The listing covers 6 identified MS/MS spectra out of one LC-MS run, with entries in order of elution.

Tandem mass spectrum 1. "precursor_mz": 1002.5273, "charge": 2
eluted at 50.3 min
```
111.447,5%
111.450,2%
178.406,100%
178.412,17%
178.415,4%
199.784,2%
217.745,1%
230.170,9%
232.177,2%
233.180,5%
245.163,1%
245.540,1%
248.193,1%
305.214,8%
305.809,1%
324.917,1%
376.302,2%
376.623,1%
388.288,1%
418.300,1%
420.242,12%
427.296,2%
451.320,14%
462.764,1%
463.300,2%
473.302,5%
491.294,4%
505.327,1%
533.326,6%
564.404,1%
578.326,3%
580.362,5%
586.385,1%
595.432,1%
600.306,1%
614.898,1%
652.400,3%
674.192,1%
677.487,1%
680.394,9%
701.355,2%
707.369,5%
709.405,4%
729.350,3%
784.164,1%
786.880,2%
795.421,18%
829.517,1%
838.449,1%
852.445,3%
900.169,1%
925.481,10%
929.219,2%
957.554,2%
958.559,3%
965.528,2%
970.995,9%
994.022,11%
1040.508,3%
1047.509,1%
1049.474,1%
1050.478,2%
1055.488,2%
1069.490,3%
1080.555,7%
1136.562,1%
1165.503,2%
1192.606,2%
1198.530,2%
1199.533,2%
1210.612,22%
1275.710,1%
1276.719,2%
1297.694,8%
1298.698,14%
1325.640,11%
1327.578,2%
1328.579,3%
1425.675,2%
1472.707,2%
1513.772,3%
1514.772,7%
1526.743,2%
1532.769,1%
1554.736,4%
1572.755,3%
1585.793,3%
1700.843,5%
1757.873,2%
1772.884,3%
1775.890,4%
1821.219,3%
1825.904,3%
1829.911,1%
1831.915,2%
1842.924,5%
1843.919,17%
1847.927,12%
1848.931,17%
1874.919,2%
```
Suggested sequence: (tmtpro)-DLFNGLDSEEEK(tmtpro)
Confidence: firm, 99%
Error: +2.8 ppm
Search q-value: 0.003
Species: Homo sapiens
Fragment assignments: 305.214 -> tag ion | 420.242 -> b1 | 451.320 -> y1 | 505.327 -> a2 | 533.326 -> b2 | 580.362 -> y2 | 652.400 -> a3 | 680.394 -> b3 | 709.405 -> y3 | 838.449 -> y4 | 925.481 -> y5 | 1040.508 -> y6 | 1136.562 -> y7-NH3 | 1192.606 -> y8-H2O | 1210.612 -> y8

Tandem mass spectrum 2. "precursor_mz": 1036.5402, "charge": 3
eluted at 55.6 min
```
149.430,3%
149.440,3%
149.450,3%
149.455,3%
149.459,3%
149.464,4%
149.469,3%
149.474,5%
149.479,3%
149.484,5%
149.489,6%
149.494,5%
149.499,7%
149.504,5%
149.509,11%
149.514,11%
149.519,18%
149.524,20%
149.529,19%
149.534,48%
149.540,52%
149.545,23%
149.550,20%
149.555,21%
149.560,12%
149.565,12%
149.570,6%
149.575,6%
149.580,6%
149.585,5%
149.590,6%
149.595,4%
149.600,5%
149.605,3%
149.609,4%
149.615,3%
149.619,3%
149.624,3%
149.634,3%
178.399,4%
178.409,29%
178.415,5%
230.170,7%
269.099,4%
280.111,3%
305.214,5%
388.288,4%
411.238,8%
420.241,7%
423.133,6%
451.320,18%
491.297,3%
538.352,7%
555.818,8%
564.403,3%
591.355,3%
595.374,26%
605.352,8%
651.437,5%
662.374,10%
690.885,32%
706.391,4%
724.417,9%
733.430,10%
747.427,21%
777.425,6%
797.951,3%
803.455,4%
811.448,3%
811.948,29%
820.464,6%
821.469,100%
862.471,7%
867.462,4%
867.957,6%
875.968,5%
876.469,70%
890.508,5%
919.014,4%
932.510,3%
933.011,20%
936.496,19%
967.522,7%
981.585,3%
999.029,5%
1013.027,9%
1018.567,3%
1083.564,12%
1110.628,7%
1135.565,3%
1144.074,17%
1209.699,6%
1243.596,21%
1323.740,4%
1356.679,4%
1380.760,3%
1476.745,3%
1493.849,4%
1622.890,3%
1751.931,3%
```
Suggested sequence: (tmtpro)-DK(tmtpro)EEVNGIEEIC(cam)FDPEGSK(tmtpro)
Confidence: firm, 99%
Error: +1.2 ppm
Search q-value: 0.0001
Species: Homo sapiens
Fragment assignments: 305.214 -> tag ion | 411.238 -> y5 2+ | 420.241 -> b1 | 423.133 -> int(C(cam)FD) | 451.320 -> y1 | 491.297 -> b3 2+ | 538.352 -> y2 | 555.818 -> b4 2+ | 595.374 -> y3 | 605.352 -> b5 2+ | 662.374 -> b6 2+ | 690.885 -> b7 2+ | 724.417 -> y4 | 747.427 -> b8 2+ | 803.455 -> y5-H2O | 811.948 -> b9 2+ | 821.469 -> y5 | 867.462 -> b10-H2O 2+ | 867.957 -> b10-NH3 2+ | 876.469 -> b10 2+ | 933.011 -> b11 2+ | 936.496 -> y6 | 981.585 -> b3 | 1013.027 -> b12 2+ | 1083.564 -> y7 | 1110.628 -> b4 | 1135.565 -> b14-NH3 2+ | 1144.074 -> b14 2+ | 1209.699 -> b5 | 1243.596 -> y8 | 1323.740 -> b6 | 1356.679 -> y9 | 1380.760 -> b7 | 1493.849 -> b8 | 1622.890 -> b9 | 1751.931 -> b10

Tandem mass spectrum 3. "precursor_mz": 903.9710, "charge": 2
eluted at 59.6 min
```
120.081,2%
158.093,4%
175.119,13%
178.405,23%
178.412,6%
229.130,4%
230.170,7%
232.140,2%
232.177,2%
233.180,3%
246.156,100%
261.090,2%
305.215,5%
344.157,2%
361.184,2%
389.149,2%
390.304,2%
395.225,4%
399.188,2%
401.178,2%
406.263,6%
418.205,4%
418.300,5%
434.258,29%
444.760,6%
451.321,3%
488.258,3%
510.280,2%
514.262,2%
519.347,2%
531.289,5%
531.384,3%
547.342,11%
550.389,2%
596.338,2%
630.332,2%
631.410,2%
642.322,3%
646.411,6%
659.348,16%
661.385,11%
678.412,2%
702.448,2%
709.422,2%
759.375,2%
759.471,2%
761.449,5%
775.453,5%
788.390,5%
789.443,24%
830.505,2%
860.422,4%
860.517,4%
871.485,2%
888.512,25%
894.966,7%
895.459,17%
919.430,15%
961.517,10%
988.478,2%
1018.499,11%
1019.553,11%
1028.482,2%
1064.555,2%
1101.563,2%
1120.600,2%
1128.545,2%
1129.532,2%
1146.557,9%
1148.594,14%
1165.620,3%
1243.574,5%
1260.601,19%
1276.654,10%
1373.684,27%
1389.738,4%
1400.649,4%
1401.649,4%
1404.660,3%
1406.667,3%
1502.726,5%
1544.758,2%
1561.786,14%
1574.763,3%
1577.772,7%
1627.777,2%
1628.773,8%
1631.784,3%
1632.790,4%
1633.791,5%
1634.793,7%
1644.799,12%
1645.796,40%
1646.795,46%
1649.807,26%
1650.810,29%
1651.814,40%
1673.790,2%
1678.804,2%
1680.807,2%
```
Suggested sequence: (tmtpro)-ELNQVMEQLGDAR
Confidence: firm, 99%
Error: +0.4 ppm
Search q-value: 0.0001
Species: Homo sapiens
Fragment assignments: 158.093 -> y1-NH3 | 175.119 -> y1 | 229.130 -> y2-NH3 | 246.156 -> y2 | 261.090 -> int(ME) | 305.215 -> tag ion | 344.157 -> y3-NH3 | 361.184 -> y3 | 389.149 -> int(MEQ) | 401.178 -> y4-NH3 | 406.263 -> a1 | 418.205 -> y4 | 434.258 -> b1 | 514.262 -> y5-NH3 | 519.347 -> a2 | 531.289 -> y5 | 547.342 -> b2 | 642.322 -> y6-NH3 | 659.348 -> y6 | 661.385 -> b3 | 761.449 -> a4 | 788.390 -> y7 | 789.443 -> b4 | 860.517 -> a5 | 871.485 -> b5-NH3 | 888.512 -> b5 | 894.966 -> prec-H2O 2+ | 895.459 -> prec-NH3 2+ | 919.430 -> y8 | 1018.499 -> y9 | 1019.553 -> b6 | 1120.600 -> a7 | 1128.545 -> y10-H2O | 1129.532 -> y10-NH3 | 1146.557 -> y10 | 1148.594 -> b7 | 1243.574 -> y11-NH3 | 1260.601 -> y11 | 1276.654 -> b8 | 1373.684 -> y12 | 1389.738 -> b9 | 1544.758 -> b11-NH3 | 1561.786 -> b11
Further peaks fit a co-eluting peptide: (tmtpro)-IIDEEGVESINDM(ox)FHENAM(ox)LQTENNNLR/4 at m/z 903.68, with 531.384 -> b2 | 630.332 -> y5 | 646.411 -> b3 | 759.375 -> y6 | 775.453 -> b4 | 860.422 -> y7 | 961.517 -> b6 | 988.478 -> y8 | 1101.563 -> y9

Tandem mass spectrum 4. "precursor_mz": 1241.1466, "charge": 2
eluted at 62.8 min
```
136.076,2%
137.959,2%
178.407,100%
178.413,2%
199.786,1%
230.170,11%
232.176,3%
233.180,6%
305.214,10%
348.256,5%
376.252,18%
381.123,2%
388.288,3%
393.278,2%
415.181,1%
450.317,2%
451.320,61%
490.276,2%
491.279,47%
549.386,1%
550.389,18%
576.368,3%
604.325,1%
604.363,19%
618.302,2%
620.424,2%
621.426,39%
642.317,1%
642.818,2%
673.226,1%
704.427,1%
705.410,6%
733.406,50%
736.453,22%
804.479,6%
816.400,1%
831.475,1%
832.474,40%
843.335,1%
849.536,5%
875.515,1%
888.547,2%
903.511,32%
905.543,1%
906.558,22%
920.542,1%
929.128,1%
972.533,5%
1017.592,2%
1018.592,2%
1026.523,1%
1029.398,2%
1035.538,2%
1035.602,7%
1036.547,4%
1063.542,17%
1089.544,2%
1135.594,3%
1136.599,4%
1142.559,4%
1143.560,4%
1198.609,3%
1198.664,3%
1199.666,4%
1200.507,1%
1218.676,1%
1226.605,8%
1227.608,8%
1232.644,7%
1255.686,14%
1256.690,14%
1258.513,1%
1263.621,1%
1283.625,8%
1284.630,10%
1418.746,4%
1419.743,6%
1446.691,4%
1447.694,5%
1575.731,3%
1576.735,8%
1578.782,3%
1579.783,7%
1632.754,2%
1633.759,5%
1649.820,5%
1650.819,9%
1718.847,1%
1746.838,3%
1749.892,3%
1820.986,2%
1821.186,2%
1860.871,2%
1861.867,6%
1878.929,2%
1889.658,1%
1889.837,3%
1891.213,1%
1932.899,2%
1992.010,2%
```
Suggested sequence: (tmtpro)-ADIEVAC(cam)YGYEGIDAVK(tmtpro)
Confidence: firm, 99%
Error: +1.3 ppm
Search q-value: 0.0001
Species: Homo sapiens
Fragment assignments: 136.076 -> immonium Y | 305.214 -> tag ion | 348.256 -> a1 | 376.252 -> b1 | 381.123 -> int(C(cam)YG) | 415.181 -> int(EGID) | 451.320 -> y1 | 491.279 -> b2 | 550.389 -> y2 | 576.368 -> a3 | 604.363 -> b3 | 621.426 -> y3 | 705.410 -> a4 | 733.406 -> b4 | 736.453 -> y4 | 804.479 -> a5 | 816.400 -> y12-H2O 2+ | 832.474 -> b5 | 849.536 -> y5 | 875.515 -> a6 | 888.547 -> y6-H2O | 903.511 -> b6 | 906.558 -> y6 | 1017.592 -> y7-H2O | 1018.592 -> y7-H2O iso1 | 1035.602 -> y7 | 1063.542 -> b7 | 1198.609 -> a8 | 1198.664 -> y8 | 1226.605 -> b8 | 1227.608 -> b8 iso1 | 1232.644 -> prec-NH3 2+ | 1255.686 -> y9 | 1256.690 -> y9 iso1 | 1283.625 -> b9 | 1284.630 -> b9 iso1 | 1418.746 -> y10 | 1419.743 -> y10 iso1 | 1446.691 -> b10 | 1447.694 -> b10 iso1 | 1575.731 -> b11 | 1578.782 -> y11 | 1632.754 -> b12 | 1649.820 -> y12 | 1650.819 -> y12 iso1 | 1860.871 -> b14

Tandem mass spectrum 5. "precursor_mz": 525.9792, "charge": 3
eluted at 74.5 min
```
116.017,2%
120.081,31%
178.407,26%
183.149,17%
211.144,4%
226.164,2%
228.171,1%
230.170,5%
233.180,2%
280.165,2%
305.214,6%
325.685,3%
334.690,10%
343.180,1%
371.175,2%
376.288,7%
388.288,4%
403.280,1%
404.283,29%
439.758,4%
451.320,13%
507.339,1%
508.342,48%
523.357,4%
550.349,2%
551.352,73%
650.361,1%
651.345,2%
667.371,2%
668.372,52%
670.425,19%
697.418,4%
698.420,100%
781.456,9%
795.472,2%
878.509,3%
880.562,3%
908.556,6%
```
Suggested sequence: (tmtpro)-VFFPLC(cam)GK(tmtpro)
Confidence: firm, 99%
Error: +1.1 ppm
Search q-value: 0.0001
Species: Homo sapiens
Fragment assignments: 120.081 -> immonium F | 183.149 -> int(PL-CO) | 211.144 -> int(PL) | 226.164 -> y1 2+ | 305.214 -> tag ion | 334.690 -> y3 2+ | 371.175 -> int(PLC(cam)) | 376.288 -> a1 | 404.283 -> b1 | 439.758 -> y5 2+ | 451.320 -> y1 | 508.342 -> y2 | 523.357 -> a2 | 551.352 -> b2 | 650.361 -> y3-H2O | 651.345 -> y3-NH3 | 668.372 -> y3 | 670.425 -> a3 | 698.420 -> b3 | 781.456 -> y4 | 795.472 -> b4 | 878.509 -> y5 | 880.562 -> a5 | 908.556 -> b5

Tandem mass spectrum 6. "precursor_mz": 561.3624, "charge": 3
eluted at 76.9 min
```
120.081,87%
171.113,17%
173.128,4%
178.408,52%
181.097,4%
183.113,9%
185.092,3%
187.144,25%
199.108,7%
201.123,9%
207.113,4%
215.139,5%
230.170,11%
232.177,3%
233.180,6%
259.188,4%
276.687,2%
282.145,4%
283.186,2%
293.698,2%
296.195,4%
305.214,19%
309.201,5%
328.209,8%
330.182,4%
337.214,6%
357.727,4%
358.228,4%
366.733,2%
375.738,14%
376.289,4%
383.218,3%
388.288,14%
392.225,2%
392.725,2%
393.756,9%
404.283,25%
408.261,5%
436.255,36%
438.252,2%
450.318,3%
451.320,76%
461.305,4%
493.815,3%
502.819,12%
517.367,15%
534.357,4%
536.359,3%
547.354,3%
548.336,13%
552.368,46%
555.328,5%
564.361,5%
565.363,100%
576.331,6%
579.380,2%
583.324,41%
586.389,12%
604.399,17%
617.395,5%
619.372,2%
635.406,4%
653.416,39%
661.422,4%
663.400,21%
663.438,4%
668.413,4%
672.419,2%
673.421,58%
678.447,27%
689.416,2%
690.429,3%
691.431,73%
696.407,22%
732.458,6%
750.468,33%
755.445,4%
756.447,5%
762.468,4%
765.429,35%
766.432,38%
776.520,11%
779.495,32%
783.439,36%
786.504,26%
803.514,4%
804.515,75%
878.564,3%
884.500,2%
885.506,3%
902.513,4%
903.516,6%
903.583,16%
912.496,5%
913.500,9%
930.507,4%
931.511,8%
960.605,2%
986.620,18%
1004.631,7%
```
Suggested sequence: (tmtpro)-VLSSLVTLNK(tmtpro)
Confidence: firm, 99%
Error: +1.1 ppm
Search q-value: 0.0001
Species: Homo sapiens
Fragment assignments: 173.128 -> int(LS-CO) | 183.113 -> int(LS-H2O) | 187.144 -> int(TL-CO) | 201.123 -> int(LS) | 215.139 -> int(TL) | 283.186 -> y2 2+ | 305.214 -> tag ion | 376.289 -> a1 | 404.283 -> b1 | 451.320 -> y1 | 517.367 -> b2 | 547.354 -> y2-H2O | 548.336 -> y2-NH3 | 565.363 -> y2 | 586.389 -> b3-H2O | 604.399 -> b3 | 661.422 -> y3-NH3 | 663.438 -> a4 | 673.421 -> b4-H2O | 678.447 -> y3 | 691.431 -> b4 | 762.468 -> y4-NH3 | 776.520 -> a5 | 779.495 -> y4 | 786.504 -> b5-H2O | 804.515 -> b5 | 878.564 -> y5 | 903.583 -> b6 | 986.620 -> b7-H2O | 1004.631 -> b7

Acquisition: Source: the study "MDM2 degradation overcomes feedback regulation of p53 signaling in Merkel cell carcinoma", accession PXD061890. Sampled organism(s): Homo sapiens. enzyme=trypsin. For these measurements the instrument was Orbitrap Fusion Lumos and fragmentation was done by HCD.